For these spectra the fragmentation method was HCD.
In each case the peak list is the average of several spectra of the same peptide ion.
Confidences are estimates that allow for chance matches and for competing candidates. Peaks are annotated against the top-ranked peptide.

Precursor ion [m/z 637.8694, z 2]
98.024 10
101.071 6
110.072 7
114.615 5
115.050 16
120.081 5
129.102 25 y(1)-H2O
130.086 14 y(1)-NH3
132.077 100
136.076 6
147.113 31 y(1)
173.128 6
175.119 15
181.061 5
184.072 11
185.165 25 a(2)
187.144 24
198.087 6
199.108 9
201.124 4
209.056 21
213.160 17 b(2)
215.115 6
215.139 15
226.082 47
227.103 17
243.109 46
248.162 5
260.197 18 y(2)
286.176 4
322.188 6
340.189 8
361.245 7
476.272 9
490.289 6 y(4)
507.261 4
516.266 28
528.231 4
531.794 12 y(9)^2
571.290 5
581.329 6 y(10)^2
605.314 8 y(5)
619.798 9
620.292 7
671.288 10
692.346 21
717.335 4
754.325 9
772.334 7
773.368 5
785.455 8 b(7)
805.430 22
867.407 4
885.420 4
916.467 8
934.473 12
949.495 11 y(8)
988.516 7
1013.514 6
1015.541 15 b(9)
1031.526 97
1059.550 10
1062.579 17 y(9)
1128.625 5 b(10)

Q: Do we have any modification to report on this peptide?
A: Yes, it has deamidation on N7.

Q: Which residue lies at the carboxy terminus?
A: K (lysine).

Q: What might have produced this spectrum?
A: LVITSRN(deam)TELK 99%

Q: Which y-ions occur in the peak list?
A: y1, y2, y4, y5, y8, y9 and y10.